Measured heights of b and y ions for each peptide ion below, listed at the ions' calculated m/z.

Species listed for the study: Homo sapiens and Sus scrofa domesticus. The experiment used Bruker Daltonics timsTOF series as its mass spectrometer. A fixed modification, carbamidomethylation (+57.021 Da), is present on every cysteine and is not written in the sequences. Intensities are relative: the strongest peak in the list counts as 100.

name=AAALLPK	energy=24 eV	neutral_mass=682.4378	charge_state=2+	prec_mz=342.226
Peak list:
[244.166:39.9] y2+
[327.203:20.6] b4+
[357.250:25.5] y3+
[440.287:17.3] b5+
[470.334:44.4] y4+
[541.371:100.0] y5+
[612.408:78.6] y6+

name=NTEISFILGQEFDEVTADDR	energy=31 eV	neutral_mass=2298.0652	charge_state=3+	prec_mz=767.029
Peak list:
[290.146:68.6] y2+
[345.140:8.8] b3+
[405.173:54.9] y3+
[458.225:79.4] b4+
[476.210:100.0] y4+
[534.236:98.0] y9++
[545.257:74.5] b5+
[577.258:44.1] y5+
[598.757:71.6] y10++
[662.786:65.7] y11++
[676.326:47.1] y6+
[692.325:68.6] b6+
[747.839:47.1] y13++
[805.369:78.4] y7+
[805.409:85.3] b7+
[918.493:53.9] b8+
[920.396:60.8] y8+
[921.431:32.3] y16++
[1067.464:57.9] y9+
[1103.573:87.3] b10+
[1196.507:40.2] y10+
[1232.616:55.9] b11+
[1381.587:43.1] y12+

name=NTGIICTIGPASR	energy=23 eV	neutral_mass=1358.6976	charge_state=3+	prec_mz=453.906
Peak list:
[333.188:28.8] y3+
[386.203:27.1] b4+
[430.241:30.9] y4+
[431.216:4.3] y8++
[487.262:100.0] y5+
[487.758:28.3] y9++
[499.287:17.2] b5+
[600.346:33.1] y6+
[659.318:27.5] b6+
[701.394:22.7] y7+
[760.366:22.3] b7+
[861.425:9.0] y8+

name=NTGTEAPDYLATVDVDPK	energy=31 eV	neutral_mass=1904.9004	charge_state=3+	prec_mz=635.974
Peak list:
[244.166:84.3] y2+
[359.193:20.6] y3+
[387.206:59.8] y7++
[458.261:100.0] y4+
[503.210:52.0] b5+
[573.288:84.3] y5+
[574.247:60.8] b6+
[666.838:63.7] y12++
[671.299:60.8] b7+
[672.356:8.8] y6+
[773.404:62.7] y7+
[786.326:50.0] b8+
[844.441:95.1] y8+
[949.390:42.2] b9+
[957.525:46.1] y9+
[1062.474:42.2] b10+
[1133.511:50.0] b11+

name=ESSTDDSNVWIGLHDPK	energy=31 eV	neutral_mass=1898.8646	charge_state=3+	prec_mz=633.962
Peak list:
[217.082:48.8] b2+
[244.166:50.6] y2+
[359.193:37.2] y3+
[666.357:5.8] y6+
[690.849:36.6] y12++
[748.362:57.6] y13++
[779.441:26.2] y7+
[842.402:100.0] y15++
[965.520:34.3] y8+
[1064.589:33.1] y9+

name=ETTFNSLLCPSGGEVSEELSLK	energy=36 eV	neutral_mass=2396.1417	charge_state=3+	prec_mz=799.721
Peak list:
[347.229:55.6] y3+
[452.753:35.3] y8++
[460.313:34.0] y4+
[479.214:39.2] b4+
[517.274:46.4] y9++
[589.356:47.7] y5+
[593.257:17.0] b5+
[666.338:85.6] y13++
[680.289:28.8] b6+
[718.398:53.6] y6+
[746.353:100.0] y14++
[793.373:55.6] b7+
[802.895:35.3] y15++
[805.430:35.3] y7+
[904.499:48.4] y8+
[906.457:40.5] b8+
[1033.541:35.9] y9+
[1147.584:26.8] y11+
[1163.540:5.9] b10+
[1331.669:24.8] y13+
[1491.700:27.4] y14+

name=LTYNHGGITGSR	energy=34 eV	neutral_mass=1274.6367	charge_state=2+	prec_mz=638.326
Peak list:
[420.220:97.3] y4+
[492.245:56.7] b4+
[590.326:78.4] y6+
[629.304:59.5] b5+
[647.347:100.0] y7+
[686.326:52.7] b6+
[743.347:67.6] b7+
[784.406:32.4] y8+
[898.449:94.6] y9+
[957.479:14.9] b9+
[1061.512:95.9] y10+

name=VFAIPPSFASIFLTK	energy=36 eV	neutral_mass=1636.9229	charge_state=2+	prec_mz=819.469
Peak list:
[247.144:44.4] b2+
[318.181:88.9] b3+
[431.265:100.0] b4+
[508.313:23.7] y4+
[528.318:14.1] b5+
[621.397:11.6] y5+
[1013.567:45.5] y9+
[1110.619:14.1] y10+
[1207.672:16.2] y11+

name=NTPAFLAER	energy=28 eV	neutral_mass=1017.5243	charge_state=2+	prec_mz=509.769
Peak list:
[304.162:75.2] y2+
[375.199:100.0] y3+
[488.283:42.3] y4+
[635.351:77.3] y5+
[706.388:91.7] y6+
[803.441:83.5] y7+

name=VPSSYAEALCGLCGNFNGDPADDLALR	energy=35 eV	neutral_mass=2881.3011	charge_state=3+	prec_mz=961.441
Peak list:
[359.240:74.5] y3+
[371.193:41.8] b4+
[435.738:96.9] y8++
[472.324:40.8] y4+
[493.251:65.3] y9++
[534.256:69.4] b5+
[587.351:51.0] y5+
[605.293:70.4] b6+
[702.378:35.7] y6+
[734.336:72.5] b7+
[773.415:27.6] y7+
[805.373:100.0] b8+
[870.468:81.6] y8+
[918.457:58.2] b9+
[982.933:54.1] y18++
[985.495:48.0] y9+
[1039.475:38.8] y19++
[1042.516:53.1] y10+
[1078.487:53.1] b10+
[1135.509:20.4] b11+
[1156.559:49.0] y11+
[1579.688:26.5] b15+